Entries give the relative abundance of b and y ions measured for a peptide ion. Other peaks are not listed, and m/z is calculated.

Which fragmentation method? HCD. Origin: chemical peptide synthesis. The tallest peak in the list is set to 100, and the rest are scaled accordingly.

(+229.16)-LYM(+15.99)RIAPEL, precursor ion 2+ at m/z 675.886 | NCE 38
* [132.102]=4 <y1>
* [261.145]=8 <y2>
* [343.254]=65 <b1>
* [358.197]=100 <y3>
* [405.231]=21 <b4^2>
* [429.234]=14 <y4>
* [461.773]=5 <b5^2>
* [497.291]=12 <b6^2>
* [506.318]=28 <b2>
* [610.339]=14 <b8^2>
* [653.353]=12 <b3>
* [698.420]=11 <y6>
* [993.575]=3 <b6>
* [1008.518]=5 <y8>

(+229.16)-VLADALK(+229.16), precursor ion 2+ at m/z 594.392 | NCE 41
* [329.239]=97 <b1>
* [376.276]=75 <y1>
* [442.323]=47 <b2>
* [489.360]=31 <y2>
* [513.360]=22 <b3>
* [560.397]=79 <y3>
* [628.387]=100 <b4>
* [675.424]=24 <y4>
* [699.424]=44 <b5>
* [746.461]=31 <y5>
* [812.508]=17 <b6>
* [859.545]=42 <y6>

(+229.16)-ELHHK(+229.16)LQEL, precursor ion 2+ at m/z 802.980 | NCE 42
* [359.213]=100 <b1>
* [472.297]=76 <b2>
* [552.340]=49 <b5^2>
* [608.882]=18 <b6^2>
* [609.356]=73 <b3>
* [672.911]=15 <b7^2>
* [737.433]=9 <b8^2>
* [746.415]=45 <b4>
* [859.545]=32 <y5>
* [996.604]=32 <y6>
* [1133.663]=8 <y7>
* [1246.747]=7 <y8>

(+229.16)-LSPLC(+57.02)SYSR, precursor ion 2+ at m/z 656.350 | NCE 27
* [175.119]=44 <y1>
* [262.151]=6 <y2>
* [343.254]=100 <b1>
* [430.286]=66 <b2>
* [512.246]=9 <y4>
* [640.423]=22 <b4>
* [672.277]=5 <y5>
* [800.454]=18 <b5>
* [882.414]=57 <y7>
* [887.486]=18 <b6>
* [969.446]=77 <y8>
* [1050.549]=13 <b7>
* [1137.581]=19 <b8>

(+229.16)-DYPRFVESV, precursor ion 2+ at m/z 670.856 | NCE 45
* [118.086]=16 <y1>
* [205.118]=16 <y2>
* [334.161]=1 <y3>
* [345.197]=100 <b1>
* [381.211]=32 <b4^2>
* [417.229]=13 <y7^2>
* [454.745]=3 <b5^2>
* [504.279]=4 <b6^2>
* [508.260]=88 <b2>
* [568.801]=5 <b7^2>
* [605.313]=7 <b3>
* [612.317]=8 <b8^2>
* [736.399]=3 <y6>
* [833.452]=12 <y7>
* [996.515]=29 <y8>

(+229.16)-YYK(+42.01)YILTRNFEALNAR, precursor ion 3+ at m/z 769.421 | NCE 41
* [175.119]=87 <y1>
* [246.156]=17 <y2>
* [360.199]=13 <y3>
* [363.705]=13 <b3^2>
* [393.234]=52 <b1>
* [445.237]=15 <b4^2>
* [544.320]=61 <y5>
* [556.297]=23 <b2>
* [673.363]=25 <y6>
* [726.402]=100 <b3>
* [743.916]=14 <b9^2>
* [790.931]=13 <y13^2>
* [817.451]=11 <b10^2>
* [820.431]=32 <y7>
* [875.984]=13 <y14^2>
* [881.972]=72 <b11^2>
* [889.466]=89 <b4>
* [917.490]=32 <b12^2>
* [934.474]=37 <y8>
* [957.515]=13 <y15^2>
* [1002.550]=31 <b5>
* [1115.634]=11 <b6>

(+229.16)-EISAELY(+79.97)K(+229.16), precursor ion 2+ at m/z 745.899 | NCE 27
* [359.213]=99 <b1>
* [376.276]=58 <y1>
* [472.297]=100 <b2>
* [559.329]=40 <b3>
* [566.796]=4 <y7^2>
* [619.305]=27 <y2>
* [630.366]=44 <b4>
* [732.389]=50 <y3>
* [759.409]=50 <b5>
* [861.432]=10 <y4>
* [872.493]=15 <b6>
* [932.469]=21 <y5>
* [1019.501]=52 <y6>
* [1115.522]=15 <b7>
* [1132.585]=35 <y7>